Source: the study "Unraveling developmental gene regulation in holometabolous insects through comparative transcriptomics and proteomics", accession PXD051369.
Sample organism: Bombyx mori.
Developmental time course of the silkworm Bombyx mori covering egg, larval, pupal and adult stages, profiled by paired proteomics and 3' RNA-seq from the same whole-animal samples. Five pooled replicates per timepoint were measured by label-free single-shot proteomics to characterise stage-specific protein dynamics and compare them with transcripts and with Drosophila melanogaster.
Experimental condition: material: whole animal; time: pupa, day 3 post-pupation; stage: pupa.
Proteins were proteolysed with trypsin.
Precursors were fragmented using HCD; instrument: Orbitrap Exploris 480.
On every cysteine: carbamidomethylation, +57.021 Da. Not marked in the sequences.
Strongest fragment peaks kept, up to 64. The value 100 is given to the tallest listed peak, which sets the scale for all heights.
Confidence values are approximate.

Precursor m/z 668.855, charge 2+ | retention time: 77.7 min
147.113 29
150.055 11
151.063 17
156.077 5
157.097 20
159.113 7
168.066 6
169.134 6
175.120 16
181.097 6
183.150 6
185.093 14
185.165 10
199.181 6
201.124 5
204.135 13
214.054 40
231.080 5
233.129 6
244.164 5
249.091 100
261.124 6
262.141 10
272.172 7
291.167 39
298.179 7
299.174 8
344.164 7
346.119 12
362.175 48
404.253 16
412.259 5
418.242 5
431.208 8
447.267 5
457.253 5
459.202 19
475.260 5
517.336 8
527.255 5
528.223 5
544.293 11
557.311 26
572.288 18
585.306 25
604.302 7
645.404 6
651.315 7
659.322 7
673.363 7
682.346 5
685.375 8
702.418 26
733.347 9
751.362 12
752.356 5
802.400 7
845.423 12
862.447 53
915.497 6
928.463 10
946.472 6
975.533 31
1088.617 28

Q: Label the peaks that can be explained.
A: y1 147.113 | y2 204.135 | y3 291.167 | y4 404.253 | y5 517.336 | y8 702.418 | y9 862.447 | y10 975.533 | y11 1088.617 | b2 249.091 | b3 362.175 | b4 475.260 | y9-NH3 845.423 | b2-CH4SO 185.093 | b2-H2O 231.080 | b3-CH4SO 298.179 | b3-H2O 344.164 | b4-H2O 457.253 | a4 447.267 | IS internal 201.124 | GGAL internal 299.174 | CGGA internal 346.119

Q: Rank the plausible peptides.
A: TM[+15.9949]LLCGGALISGK
Reliability: 99%

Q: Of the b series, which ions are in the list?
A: b2, b3 and b4.

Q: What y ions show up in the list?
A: y1, y2, y3, y4, y5, y8, y9, y10 and y11.

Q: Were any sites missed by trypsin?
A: It has none.

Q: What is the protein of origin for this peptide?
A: Phenoloxidase-activating enzyme (PPAE, Q9XXV0), residues 199 to 211 (shared; other genes: 1).